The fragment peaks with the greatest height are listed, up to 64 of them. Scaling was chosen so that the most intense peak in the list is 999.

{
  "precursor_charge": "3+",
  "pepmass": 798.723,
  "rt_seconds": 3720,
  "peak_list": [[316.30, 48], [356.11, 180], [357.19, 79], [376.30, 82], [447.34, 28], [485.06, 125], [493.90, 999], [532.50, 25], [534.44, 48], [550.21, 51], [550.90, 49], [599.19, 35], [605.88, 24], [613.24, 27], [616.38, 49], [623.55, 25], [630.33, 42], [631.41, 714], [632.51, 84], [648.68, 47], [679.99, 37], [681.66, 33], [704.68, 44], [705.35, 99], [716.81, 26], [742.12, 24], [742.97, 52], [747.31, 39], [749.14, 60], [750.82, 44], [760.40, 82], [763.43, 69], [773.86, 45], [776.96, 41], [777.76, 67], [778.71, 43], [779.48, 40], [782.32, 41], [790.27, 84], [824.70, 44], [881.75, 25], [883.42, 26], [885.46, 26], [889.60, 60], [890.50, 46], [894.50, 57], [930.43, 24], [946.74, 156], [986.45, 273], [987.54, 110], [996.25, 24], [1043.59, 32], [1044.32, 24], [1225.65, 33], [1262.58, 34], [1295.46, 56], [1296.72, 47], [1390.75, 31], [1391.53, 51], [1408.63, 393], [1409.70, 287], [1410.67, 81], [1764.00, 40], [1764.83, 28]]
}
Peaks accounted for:
ion	m/z
y1+	376.30
y2+	447.34
y3+	534.44
y4+	631.41
y4++	316.30
y5+	760.40
y6+	889.60
y7+	986.45
y7++	493.90
y13++	750.82
y14++	824.70
y16++	946.74
y17++	996.25
b6+	616.38
b7+	747.31
b8+	894.50
b13+	1295.46
b14+	1408.63
b5-H2O+ or y7-H2O++	485.06
y4+ isotope	632.51
y7+ isotope	987.54
b14+ isotope	1409.70
Ranked matches:
#1 NGMTVLMM[+15.9949]GSADALPEEPSAK[+229.1629] - 0.55
#2 NGMTVLM[+15.9949]MGSADALPEEPSAK[+229.1629] - 0.40
Protein match: Ubiquitin carboxyl-terminal hydrolase 14 (Usp14, Q9JMA1)
Species: Mus musculus
Observed mass: 2393.147 Da

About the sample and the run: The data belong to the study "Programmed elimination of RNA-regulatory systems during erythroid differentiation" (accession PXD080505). Species listed for the study: Homo sapiens and Mus musculus. Conditions of this sample: material: sorted blood reticulocytes; method: TMT multiplexed, SPS-MS3 with FAIMS; fraction: BPRP fraction 11. The sample was digested using trypsin. Fragment ions were generated by CID. Fragment m/z values are accurate only to about 0.5.